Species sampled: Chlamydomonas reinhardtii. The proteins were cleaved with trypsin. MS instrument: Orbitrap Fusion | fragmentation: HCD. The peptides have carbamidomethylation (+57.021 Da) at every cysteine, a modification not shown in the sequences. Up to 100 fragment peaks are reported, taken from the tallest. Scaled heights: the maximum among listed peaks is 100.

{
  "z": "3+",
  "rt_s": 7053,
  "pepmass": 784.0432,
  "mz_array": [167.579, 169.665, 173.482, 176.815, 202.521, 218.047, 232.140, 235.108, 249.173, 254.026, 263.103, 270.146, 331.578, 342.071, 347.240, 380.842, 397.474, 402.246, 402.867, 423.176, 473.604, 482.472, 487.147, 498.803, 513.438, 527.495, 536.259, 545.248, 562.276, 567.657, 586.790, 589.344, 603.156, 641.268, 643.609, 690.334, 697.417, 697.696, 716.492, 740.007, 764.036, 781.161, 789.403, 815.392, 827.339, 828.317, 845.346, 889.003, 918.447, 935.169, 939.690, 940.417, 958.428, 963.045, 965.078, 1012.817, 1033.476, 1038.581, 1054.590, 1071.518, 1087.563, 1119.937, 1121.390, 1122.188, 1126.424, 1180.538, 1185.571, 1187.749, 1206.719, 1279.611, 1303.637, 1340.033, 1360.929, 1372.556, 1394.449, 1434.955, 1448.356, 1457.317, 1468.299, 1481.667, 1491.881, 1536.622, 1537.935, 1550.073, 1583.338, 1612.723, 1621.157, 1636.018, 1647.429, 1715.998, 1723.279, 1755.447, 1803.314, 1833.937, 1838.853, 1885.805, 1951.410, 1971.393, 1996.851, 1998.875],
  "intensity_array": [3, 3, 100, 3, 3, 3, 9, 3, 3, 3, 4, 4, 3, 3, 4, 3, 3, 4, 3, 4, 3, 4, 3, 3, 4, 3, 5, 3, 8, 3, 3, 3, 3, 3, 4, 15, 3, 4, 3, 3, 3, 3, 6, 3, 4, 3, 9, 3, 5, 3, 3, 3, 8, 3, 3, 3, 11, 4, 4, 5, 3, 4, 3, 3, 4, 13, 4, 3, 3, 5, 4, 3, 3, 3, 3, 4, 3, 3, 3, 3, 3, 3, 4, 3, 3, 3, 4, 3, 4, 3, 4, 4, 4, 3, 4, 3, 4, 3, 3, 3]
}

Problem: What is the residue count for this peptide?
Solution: Residues: 21.

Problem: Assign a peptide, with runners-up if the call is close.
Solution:
* QLCDEAGALLVFDEVQCGLGR [very high]

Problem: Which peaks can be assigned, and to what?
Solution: 232.140 [y2] | 402.246 [y4] | 545.248 [y5-NH3] | 562.276 [y5] | 690.334 [y6] | 789.403 [y7] | 827.339 [b8-H2O] | 828.317 [b8-NH3] | 845.346 [b8] | 918.447 [y8] | 940.417 [b9-H2O] | 958.428 [b9] | 1033.476 [y9] | 1071.518 [b10] | 1180.538 [y10] | 1279.611 [y11]

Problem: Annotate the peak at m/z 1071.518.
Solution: Peak m/z 1071.518 -> b10: the first 10 residues (QLCDEAGALL), charge 1+.

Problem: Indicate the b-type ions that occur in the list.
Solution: b8, b9 and b10.